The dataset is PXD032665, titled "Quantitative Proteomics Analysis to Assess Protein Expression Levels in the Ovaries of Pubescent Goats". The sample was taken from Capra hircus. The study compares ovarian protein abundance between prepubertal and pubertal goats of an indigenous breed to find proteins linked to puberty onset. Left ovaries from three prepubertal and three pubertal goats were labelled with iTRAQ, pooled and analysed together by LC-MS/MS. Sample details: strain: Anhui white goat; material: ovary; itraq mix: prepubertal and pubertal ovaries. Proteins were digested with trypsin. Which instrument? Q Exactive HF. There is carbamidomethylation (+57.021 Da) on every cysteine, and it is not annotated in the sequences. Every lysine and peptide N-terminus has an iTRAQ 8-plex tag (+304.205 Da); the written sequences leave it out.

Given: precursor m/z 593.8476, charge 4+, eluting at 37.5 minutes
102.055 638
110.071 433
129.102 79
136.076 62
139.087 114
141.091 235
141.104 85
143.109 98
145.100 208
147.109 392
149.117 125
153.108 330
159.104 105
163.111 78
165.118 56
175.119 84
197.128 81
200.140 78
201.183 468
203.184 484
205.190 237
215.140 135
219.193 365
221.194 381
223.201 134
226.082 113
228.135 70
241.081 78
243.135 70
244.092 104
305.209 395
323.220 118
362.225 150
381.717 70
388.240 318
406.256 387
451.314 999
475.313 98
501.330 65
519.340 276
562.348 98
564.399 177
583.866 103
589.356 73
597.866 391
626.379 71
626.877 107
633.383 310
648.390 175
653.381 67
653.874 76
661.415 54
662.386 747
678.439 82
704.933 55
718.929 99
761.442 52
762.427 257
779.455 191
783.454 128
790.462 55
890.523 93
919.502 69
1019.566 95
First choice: TLNEKEIEENLK
Confidence: 99%
PTMs: only the fixed ones | Formula: C83[13C]21H178N25[15N]3O33 | Calculated monoisotopic mass: 2371.3727 Da | Precursor error: -4.8 ppm | Bonds covered: 11 of 11 | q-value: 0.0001 | Protein match: Arylamine N-acetyltransferase 1 (LOC102169935, A0A452EAS0) | Species: Capra hircus | Observed mass: 2371.361 Da | Residues whose order the peaks leave open: none
Peak labels:
y1	451.314
b6^2	662.386
immonium E	102.055
cleaved tag	305.209
b5^2	597.866
b1	406.256
b3	633.383
b2	519.340
b4	762.427
y2	564.399
b8^2	783.454
b7^2	718.929
y3	678.439
b6-17^2	653.874
b5-17^2	589.356
y5-17	919.502
b6-18^2	653.381
b2-18	501.330
y4-17	790.462
y3-17	661.415